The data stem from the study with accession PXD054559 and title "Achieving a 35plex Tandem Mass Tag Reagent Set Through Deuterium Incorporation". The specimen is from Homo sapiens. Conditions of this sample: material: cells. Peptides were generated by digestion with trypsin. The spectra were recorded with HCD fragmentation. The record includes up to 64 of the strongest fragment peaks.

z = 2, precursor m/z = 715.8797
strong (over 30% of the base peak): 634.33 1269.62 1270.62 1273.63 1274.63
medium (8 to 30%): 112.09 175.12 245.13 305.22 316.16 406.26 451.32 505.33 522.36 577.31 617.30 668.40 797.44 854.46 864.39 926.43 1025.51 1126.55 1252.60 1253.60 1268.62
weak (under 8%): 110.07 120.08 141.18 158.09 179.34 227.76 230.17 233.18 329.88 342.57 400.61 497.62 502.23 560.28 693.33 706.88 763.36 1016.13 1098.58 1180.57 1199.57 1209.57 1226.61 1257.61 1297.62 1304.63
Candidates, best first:
1. (tmtpro)-TVYEGPFASR (confidence 0.90)
Elemental formula: C59[13C]7H100N14[15N]2O19 | Calculated mass: 1429.7526 Da | Intensity explained: 38% | Cleavages seen: 7 of 9 | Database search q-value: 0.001 | Protein's organism: Homo sapiens | Order taken from the database: P6-F7, A8-S9
Ion assignments: 112.09 (Imm-R-NH3) | 120.08 (Imm-F) | 158.09 (y1-NH3) | 175.12 (y1) | 245.13 (y2-NH3) | 305.22 (intact tag) | 316.16 (y3-NH3) | 406.26 (b1) | 505.33 (b2) | 560.28 (y5-NH3) | 577.31 (y5) | 617.30 (y6-NH3) | 634.33 (y6) | 668.40 (b3) | 706.88 (parent-H2O^2+) | 763.36 (y7) | 797.44 (b4) | 854.46 (b5) | 926.43 (y8) | 1025.51 (y9) | 1098.58 (b7)